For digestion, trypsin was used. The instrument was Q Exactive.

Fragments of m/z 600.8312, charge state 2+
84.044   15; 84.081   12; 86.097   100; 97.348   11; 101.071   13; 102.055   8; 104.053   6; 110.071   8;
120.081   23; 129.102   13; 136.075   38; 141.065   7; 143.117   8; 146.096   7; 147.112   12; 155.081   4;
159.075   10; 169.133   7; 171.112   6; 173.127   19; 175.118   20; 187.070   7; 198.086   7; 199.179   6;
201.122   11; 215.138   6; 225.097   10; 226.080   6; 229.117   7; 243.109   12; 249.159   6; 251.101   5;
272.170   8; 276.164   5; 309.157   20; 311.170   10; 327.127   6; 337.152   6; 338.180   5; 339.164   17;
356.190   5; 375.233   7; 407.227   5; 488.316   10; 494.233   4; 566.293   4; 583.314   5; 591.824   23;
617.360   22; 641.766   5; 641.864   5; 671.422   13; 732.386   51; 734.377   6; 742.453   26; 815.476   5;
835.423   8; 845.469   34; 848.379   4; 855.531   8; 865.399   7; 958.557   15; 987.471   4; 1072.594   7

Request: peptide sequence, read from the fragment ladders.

The precursor ion at m/z 600.8312 carries charge 2+, so its neutral mass is 1199.648 Da.

Here is the y series, read from the C-terminus and starting from water plus a proton (19.018):
y1 175.118: +156.100 = R
y2 276.164: +101.046 = T
y3 375.233: +99.069 = V
y4 488.316: +113.083 = L/I
y5 617.360: +129.044 = E
y6 732.386: +115.026 = D
y7 845.469: +113.083 = L/I
y8 958.557: +113.088 = L/I
y9 1072.594: +114.037 = N
From the last y ion to the whole peptide (MH+): 128.06 = Q

b ions: N-terminus first, starting mass one proton (1.007):
b2 243.109: +242.102 = a gap that fits N + Q (order open)
b3 356.190: +113.081 = L/I

Assigned peptide QNLLDELVTR, theoretical mass 1199.651 Da. The masses do not tell L from I, so that choice is not read from the ladders.

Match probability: 99%
Peak labels:
mz,ion
86.10,imm. L/I
732.39,y6+
845.47,y7+
591.82,parent-H2O++
617.36,y5+
175.12,y1+
173.13,internal-VT-CO
339.16,b3-NH3+
84.04,imm. E-H2O
958.56,y8+
101.07,a1+
243.11,b2+
201.12,internal-VT
225.10,b2-H2O+
488.32,y4+
102.06,imm. E
375.23,y3+
1072.59,y9+
229.12,internal-LD
226.08,b2-NH3+
338.18,b3-H2O+
276.16,y2+
356.19,b3+
566.29,b5-H2O+